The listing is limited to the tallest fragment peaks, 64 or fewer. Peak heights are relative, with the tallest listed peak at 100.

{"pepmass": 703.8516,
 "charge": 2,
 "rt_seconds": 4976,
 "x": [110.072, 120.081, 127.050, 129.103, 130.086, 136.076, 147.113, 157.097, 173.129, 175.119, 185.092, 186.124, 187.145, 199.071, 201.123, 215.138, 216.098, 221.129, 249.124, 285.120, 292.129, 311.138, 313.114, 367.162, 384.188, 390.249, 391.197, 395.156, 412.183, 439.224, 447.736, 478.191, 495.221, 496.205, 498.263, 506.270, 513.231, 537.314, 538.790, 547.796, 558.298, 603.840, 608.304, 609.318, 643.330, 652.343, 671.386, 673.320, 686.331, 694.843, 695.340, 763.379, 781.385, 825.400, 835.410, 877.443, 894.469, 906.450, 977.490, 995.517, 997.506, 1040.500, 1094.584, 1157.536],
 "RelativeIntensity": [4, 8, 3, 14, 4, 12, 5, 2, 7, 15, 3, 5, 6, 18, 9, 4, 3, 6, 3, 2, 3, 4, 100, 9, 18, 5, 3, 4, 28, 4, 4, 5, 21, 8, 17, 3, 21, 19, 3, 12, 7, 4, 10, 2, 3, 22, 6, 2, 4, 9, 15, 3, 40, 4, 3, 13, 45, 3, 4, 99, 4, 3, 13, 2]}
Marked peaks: 175.119 y1 +R; 390.249 y3 +SK; 537.314 y4 +F; 652.343 y5 +D; 781.385 y6 +E; 391.197 y6 2+; 894.469 y7 +L; 447.736 y7 2+; 995.517 y8 +T; 498.263 y8 2+; 1094.584 y9 +V; 547.796 y9 2+; 216.098 b2 +TN; 313.114 b3 +N[Ammonia-loss]; 412.183 b4 +V; 513.231 b5 +T; 763.379 y6-H2O; 877.443 y7-NH3; 439.224 y7-NH3 2+; 538.790 y9-H2O 2+; 199.071 b2-NH3; 395.156 b4-NH3; 495.221 b5-H2O; 496.205 b5-NH3; 608.304 b6-H2O; 285.120 a3; 384.188 a4; 694.843 p-H2O 2+; 695.340 p-NH3 2+; 173.129 internal VT-CO; 187.145 internal TL-CO; 201.123 internal VT; 215.138 internal TL; 311.138 internal NN[Ammonia-loss]V; 120.081 F immonium
Best candidate: TNN[Ammonia-loss]VTLEDFSKR (weak); else TN[Ammonia-loss]NVTLEDFSKR (very weak)

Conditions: Sample organism: Saccharomyces cerevisiae. The study asks how nucleocytoplasmic shuttling of the yeast mRNA decay factor Xrn1, imported by the karyopherin Kap120 through two nuclear localization sequences, controls mRNA synthesis and decay. Proteomics runs profile the interactome of FLAG-tagged Xrn1 purified from yeast. Experimental condition: treatment: anti-FLAG pull-down (bait Xrn1-FLAG); extract: SDS-PAGE in-gel tryptic digest. Peptides were produced with trypsin as the protease. Fragment spectra were generated by HCD and measured on Q Exactive.